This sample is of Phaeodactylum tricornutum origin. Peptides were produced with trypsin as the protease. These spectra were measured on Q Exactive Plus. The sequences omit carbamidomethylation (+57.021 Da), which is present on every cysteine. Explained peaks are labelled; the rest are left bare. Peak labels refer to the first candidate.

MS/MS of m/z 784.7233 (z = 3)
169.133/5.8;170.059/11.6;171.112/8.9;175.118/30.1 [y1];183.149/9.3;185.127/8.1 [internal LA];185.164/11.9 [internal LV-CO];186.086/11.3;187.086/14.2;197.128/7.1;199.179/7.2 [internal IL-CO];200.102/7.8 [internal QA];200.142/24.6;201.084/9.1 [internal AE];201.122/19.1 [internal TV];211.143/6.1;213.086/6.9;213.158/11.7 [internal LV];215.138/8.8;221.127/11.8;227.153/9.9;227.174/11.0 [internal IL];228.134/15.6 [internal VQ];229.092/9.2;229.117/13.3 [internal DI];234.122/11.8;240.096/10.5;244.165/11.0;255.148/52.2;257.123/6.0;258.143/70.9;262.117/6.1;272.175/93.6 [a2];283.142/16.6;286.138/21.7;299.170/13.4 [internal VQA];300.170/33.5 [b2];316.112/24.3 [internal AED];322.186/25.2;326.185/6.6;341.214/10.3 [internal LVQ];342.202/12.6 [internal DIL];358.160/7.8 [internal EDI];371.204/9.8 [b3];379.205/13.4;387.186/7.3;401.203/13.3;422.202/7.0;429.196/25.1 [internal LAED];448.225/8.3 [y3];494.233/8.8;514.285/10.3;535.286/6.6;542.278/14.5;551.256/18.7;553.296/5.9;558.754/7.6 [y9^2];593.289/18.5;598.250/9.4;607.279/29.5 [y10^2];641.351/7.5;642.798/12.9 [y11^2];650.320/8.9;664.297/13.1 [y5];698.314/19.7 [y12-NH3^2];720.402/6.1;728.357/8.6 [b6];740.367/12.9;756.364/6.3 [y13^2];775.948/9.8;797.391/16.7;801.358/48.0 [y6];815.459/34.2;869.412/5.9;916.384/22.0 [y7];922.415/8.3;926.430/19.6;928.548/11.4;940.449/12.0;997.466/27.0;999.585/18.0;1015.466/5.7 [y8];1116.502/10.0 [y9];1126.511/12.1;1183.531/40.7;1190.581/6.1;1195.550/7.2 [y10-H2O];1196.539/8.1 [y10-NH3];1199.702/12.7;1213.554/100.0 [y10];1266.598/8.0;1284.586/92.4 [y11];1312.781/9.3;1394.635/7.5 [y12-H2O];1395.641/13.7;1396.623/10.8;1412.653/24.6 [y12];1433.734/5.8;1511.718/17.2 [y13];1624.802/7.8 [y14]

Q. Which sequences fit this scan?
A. WLAEDILVQAPTVDHSESWR
Conf.: 0.99
Competing matches: nothing close

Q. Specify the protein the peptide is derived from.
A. SET domain-containing protein (PTTT1_LOCUS2480, A0A8J9RY90), residues 1011 to 1030.

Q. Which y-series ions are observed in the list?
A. y1, y3, y5, y6, y7, y8, y9, y10, y11, y12, y13 and y14.

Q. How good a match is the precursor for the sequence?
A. Error in ppm: -2.8 (calculated m/z 784.7255).